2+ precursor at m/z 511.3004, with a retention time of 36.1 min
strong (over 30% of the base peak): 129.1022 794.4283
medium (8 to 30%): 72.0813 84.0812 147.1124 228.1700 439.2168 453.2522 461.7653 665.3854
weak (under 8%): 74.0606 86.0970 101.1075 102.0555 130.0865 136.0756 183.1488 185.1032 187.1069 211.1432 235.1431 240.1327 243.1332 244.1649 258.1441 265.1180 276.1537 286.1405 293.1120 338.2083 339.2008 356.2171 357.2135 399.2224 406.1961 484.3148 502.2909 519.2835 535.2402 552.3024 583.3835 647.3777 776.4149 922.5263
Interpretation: VKELLYEK (confident, 99%)
Chemical formula: C48H80N10O14; Precursor mass error: +0.7 ppm; Protein: Glycerol-3-phosphate dehydrogenase (BATR1942_02250, A0ABM5LUL1); Protein's organism: Bacillus atrophaeus; Order taken from the database: none
Assignments: 72.0813 (imm(V)) | 84.0812 (imm(K-17)) | 86.0970 (imm(L/I)) | 101.1075 (imm(K)) | 102.0555 (imm(E)) | 129.1022 (y1-18) | 130.0865 (y1-17) | 136.0756 (imm(Y)) | 147.1124 (y1) | 211.1432 (b2-17) | 228.1700 (b2) | 243.1332 (int. EL) | 258.1441 (y2-18) | 265.1180 (int. YE-28) | 276.1537 (y2) | 293.1120 (int. YE) | 338.2083 (int. ELL-18) | 339.2008 (b3-18) | 356.2171 (int. ELL) | 357.2135 (b3) | 406.1961 (int. LYE) | 439.2168 (y3) | 453.2522 (y7-17^2) | 461.7653 (y7^2) | 484.3148 (int. KELL) | 502.2909 (p-18^2) | 519.2835 (int. ELLY) | 552.3024 (y4) | 583.3835 (b5) | 647.3777 (y5-18) | 665.3854 (y5) | 776.4149 (y6-18) | 794.4283 (y6) | 922.5263 (y7)

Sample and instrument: Organism of origin: Bacillus atrophaeus ATCC 9372. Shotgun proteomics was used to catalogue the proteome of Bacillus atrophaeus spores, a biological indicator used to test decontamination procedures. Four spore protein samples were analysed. Experimental condition: strain: ATCC 9372; material: spores; extract: SDS-PAGE single band, trypsin digest. Protein digestion was performed with trypsin. The instrument in this experiment was Q Exactive HF.